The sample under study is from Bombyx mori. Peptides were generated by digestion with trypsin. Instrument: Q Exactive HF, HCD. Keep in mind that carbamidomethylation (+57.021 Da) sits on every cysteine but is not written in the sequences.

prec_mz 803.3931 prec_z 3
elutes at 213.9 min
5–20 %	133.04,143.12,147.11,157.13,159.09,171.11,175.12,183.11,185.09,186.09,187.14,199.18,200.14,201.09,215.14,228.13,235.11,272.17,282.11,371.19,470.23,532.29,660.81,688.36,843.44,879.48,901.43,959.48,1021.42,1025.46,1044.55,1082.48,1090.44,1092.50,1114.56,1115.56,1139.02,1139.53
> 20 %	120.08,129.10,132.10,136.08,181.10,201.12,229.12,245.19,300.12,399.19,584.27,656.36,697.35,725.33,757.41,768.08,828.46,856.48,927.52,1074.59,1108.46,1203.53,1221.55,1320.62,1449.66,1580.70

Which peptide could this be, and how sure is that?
{"DIEDFYHTSIVEMPSDVANLI": "99%"}

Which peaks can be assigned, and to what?
imm. F	120.08
y1+	132.10
imm. Y	136.08
VA-CO internal	143.12
VA internal	171.11
PS internal	185.09
AN internal	186.09
NL-CO internal	200.14
a2+	201.12
NL internal	228.13
b2+	229.12
y2+	245.19
PSD-H2O internal	282.11
PSD internal	300.12
PSDV internal	399.19
PSDVA internal	470.23
PSDVAN internal	584.27
b11++	660.81
b12++	725.33
y8+	828.46
b8+	1021.42
b18++	1025.46
b19++	1082.48
b9-H2O+	1090.44
b9+	1108.46
b20++	1139.02
b20++ isotope	1139.53
b10-H2O+	1203.53
b10+	1221.55
b11+	1320.62
b12+	1449.66
b13+	1580.70